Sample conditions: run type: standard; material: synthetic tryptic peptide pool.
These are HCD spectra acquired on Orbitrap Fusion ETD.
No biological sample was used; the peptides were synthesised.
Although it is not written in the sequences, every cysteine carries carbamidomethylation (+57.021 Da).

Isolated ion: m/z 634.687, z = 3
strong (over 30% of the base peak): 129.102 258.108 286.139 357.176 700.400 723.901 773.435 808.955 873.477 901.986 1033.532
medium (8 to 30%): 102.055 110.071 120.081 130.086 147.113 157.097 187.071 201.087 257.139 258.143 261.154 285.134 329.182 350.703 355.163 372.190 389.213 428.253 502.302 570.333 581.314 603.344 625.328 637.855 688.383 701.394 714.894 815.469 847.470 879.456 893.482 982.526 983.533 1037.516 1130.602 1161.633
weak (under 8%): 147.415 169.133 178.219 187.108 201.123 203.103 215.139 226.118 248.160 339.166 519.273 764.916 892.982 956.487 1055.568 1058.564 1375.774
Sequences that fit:
* VGEAVATLKGEFPTLQNK (good, 90%)
Chemical formula: C85H140N22O27 | Explained intensity: 80% | Bonds covered: 16 of 17 | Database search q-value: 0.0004 | Neutral mass: 1901.039 Da | Peptide ends: one end was not made by the enzyme | Residues whose order the peaks leave open: G10-E11
Peak identities: 901.99 -> y17++ | 723.90 -> y13++ | 700.40 -> y6 | 1033.53 -> y9 | 773.44 -> y14++ | 357.18 -> b4 | 129.10 -> a2 | 808.96 -> y15++ | 286.14 -> b3 | 873.48 -> y16++ | 258.11 -> GEA internal | 157.10 -> b2 | 120.08 -> F immonium | 350.70 -> y6++ | 688.38 -> y12++ | 581.31 -> y10++ | 847.47 -> y7 | 261.15 -> y2 | 147.11 -> y1 | 1161.63 -> y10 | 637.86 -> y11++ | 187.07 -> GE internal | 502.30 -> y4 | 714.89 -> y13-H2O++ | 258.14 -> a3 | 603.34 -> y5 | 329.18 -> a4 | 893.48 -> y17-NH3++ | 389.21 -> y3 | 102.06 -> E immonium | 201.09 -> EA internal | 701.39 -> y6 13C | 428.25 -> LKGE internal | 130.09 -> y1-NH3 | 372.19 -> y3-NH3 | 339.17 -> b4-H2O | 892.98 -> y17-H2O++ | 1055.57 -> b11 | 764.92 -> y14-NH3++ | 1375.77 -> y12 | 215.14 -> TL internal